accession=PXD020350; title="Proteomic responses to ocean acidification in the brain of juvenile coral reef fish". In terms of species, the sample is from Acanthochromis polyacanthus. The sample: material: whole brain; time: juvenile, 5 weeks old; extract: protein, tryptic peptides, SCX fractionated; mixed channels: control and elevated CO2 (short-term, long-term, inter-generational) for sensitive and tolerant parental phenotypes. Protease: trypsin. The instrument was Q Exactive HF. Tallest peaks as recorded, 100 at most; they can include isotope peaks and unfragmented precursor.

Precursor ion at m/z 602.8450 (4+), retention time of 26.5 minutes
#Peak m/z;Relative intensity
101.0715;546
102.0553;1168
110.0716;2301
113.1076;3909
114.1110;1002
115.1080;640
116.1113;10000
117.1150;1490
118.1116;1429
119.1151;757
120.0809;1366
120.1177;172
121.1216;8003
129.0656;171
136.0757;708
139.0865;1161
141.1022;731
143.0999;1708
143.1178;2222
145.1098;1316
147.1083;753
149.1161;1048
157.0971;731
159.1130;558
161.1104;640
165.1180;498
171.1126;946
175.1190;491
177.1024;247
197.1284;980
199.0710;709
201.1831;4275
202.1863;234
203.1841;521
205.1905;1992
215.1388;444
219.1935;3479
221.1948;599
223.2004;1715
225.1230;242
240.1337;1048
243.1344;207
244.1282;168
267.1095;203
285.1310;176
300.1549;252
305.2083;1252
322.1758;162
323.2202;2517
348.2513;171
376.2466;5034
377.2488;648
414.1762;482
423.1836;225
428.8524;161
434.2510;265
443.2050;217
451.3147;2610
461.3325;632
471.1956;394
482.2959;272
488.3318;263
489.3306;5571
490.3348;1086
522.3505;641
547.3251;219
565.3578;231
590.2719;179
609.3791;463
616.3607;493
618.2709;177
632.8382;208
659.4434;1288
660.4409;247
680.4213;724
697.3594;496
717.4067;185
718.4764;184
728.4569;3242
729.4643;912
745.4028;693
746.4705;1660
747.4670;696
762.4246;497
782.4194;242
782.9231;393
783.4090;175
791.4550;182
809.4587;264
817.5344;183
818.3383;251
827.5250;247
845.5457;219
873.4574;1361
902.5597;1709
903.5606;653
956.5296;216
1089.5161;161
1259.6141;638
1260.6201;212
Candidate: [iTRAQ8plex]-AILGSVGIEADDERLNK[iTRAQ8plex], 99%
Mods: an iTRAQ 8-plex tag on the N-terminus and an iTRAQ 8-plex tag on K17
Formula: C90[13C]14H178N28[15N]2O34
Calculated mass: 2407.3532 Da
Precursor mass error: -1.0 ppm
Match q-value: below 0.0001
Protein match: Large ribosomal subunit protein P2 (A0A3Q1GGV1)
Location: 25-41
Species: Acanthochromis polyacanthus
Neutral mass: 2407.351 Da
Annotation: 102.0553 [E immonium], 113.1076 [reporter], 114.1110 [reporter], 115.1080 [reporter], 116.1113 [reporter], 117.1150 [reporter], 118.1116 [reporter], 119.1151 [reporter], 120.1177 [reporter], 121.1216 [reporter], 244.1282 [int(GSV)], 300.1549 [int(GIE)], 305.2083 [whole tag], 348.2513 [a1], 376.2466 [b1], 377.2488 [b1+i], 451.3147 [y1], 461.3325 [a2], 482.2959 [y5²⁺], 489.3306 [b2], 490.3348 [b2+i], 565.3578 [y2], 632.8382 [y8²⁺], 659.4434 [b4], 660.4409 [b4+i], 697.3594 [y9²⁺], 718.4764 [a5], 728.4569 [b5-H2O], 729.4643 [b5-H2O+i], 745.4028 [y10-NH3²⁺], 746.4705 [b5], 747.4670 [b5+i], 782.4194 [y11²⁺], 782.9231 [y11²⁺+i], 827.5250 [b6-H2O], 845.5457 [b6], 902.5597 [b7], 903.5606 [b7+i]